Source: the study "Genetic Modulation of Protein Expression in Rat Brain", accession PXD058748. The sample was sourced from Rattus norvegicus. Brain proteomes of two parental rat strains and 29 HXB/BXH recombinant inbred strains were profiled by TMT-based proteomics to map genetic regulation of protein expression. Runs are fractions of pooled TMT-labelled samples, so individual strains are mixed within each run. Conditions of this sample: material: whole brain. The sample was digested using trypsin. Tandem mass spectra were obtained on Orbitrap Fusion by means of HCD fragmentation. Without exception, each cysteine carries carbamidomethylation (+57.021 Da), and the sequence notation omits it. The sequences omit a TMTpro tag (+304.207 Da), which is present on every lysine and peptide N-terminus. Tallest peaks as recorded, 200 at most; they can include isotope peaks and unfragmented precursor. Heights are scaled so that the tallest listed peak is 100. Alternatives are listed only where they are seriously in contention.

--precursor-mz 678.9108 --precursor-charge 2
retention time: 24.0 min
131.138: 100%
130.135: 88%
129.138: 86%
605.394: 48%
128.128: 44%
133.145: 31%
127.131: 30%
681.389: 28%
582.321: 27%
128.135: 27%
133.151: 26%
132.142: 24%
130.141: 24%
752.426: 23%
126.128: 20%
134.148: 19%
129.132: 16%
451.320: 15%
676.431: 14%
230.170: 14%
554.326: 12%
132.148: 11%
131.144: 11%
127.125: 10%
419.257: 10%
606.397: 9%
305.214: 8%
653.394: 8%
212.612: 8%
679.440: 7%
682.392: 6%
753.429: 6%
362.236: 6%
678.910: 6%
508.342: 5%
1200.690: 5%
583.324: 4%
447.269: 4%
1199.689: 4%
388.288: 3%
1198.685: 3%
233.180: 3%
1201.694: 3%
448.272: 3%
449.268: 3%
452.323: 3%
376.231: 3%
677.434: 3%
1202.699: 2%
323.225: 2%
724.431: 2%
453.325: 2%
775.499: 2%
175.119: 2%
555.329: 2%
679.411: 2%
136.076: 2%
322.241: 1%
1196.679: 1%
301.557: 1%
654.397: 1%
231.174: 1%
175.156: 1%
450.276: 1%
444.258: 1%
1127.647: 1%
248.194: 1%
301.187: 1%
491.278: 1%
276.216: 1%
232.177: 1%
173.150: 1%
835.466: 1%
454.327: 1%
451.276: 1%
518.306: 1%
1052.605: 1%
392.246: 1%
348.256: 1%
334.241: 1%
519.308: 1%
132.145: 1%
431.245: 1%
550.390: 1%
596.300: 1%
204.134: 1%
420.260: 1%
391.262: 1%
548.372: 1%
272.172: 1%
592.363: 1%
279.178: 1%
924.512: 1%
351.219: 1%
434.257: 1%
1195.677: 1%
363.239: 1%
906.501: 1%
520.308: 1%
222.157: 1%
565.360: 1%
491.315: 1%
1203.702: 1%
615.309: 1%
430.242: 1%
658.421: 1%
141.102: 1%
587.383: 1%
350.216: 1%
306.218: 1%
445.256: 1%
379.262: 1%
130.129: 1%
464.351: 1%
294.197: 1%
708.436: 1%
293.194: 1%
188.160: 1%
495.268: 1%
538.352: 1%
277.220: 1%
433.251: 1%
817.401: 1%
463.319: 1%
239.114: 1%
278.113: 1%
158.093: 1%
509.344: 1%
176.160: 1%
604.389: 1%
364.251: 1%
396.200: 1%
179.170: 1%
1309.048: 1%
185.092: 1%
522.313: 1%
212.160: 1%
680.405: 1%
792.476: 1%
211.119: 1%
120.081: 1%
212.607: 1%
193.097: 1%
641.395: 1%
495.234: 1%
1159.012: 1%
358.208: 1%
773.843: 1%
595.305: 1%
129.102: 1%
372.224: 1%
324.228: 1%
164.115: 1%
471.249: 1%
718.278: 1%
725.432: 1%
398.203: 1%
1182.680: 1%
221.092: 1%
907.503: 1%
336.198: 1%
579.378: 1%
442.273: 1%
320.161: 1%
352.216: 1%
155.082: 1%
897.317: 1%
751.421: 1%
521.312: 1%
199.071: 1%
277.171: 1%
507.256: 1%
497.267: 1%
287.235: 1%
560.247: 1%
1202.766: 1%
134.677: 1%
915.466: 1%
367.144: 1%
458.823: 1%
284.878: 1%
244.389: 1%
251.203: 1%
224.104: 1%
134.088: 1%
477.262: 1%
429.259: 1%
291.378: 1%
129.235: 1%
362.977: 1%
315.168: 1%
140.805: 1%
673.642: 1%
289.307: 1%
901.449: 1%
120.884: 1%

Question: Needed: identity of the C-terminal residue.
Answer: Lysine, K.

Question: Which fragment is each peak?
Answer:
y1+: 451.32
y2+: 508.34
y3+: 605.39
y4+: 676.43
y5+: 775.50
b1+: 362.24
b2+: 419.26
b3+: 582.32
b4+: 681.39
b5+: 752.43
b7+: 906.50
y2-NH3+: 491.32
y3-H2O+: 587.38
y4-H2O+: 658.42
a1+: 334.24
a2+: 391.26
a3+: 554.33
a4+: 653.39
a5+: 724.43
precursor++: 678.91
int(PG): 155.08
int(GY-CO): 193.10
int(GY): 221.09
int(GYV): 320.16
Y immonium: 136.08
tag ion: 305.21
reporter: 126.13
reporter: 127.13
reporter: 127.13
reporter: 128.13
reporter: 128.14
reporter: 129.13
reporter: 129.14
reporter: 130.13
reporter: 130.14
reporter: 130.14
reporter: 131.14
reporter: 131.14
reporter: 132.14
reporter: 132.15
reporter: 132.15
reporter: 133.15
reporter: 133.15
reporter: 134.15
tag ion M+1: 306.22
b1+ M+1: 363.24
b2+ M+1: 420.26
y1+ M+1: 452.32
y1+ M+2: 453.33
y1+ M+3: 454.33
y2+ M+1: 509.34
a3+ M+1: 555.33
b3+ M+1: 583.32
y3+ M+1: 606.40
a4+ M+1: 654.40
y4+ M+1: 677.43
precursor++ M+1: 679.41
b4+ M+1: 682.39
a5+ M+1: 725.43
b5+ M+1: 753.43
b7+ M+1: 907.50

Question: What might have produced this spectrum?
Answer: GGYVAPGK
Match confidence: high, 99%
Not ruled out: nothing close

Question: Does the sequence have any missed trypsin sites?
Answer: No site was missed.

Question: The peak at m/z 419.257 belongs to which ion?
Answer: m/z 419.257 corresponds to b2+, i.e. the first 2 residues (GG), charge 1+.

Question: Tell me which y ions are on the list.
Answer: y1, y2, y3, y4 and y5.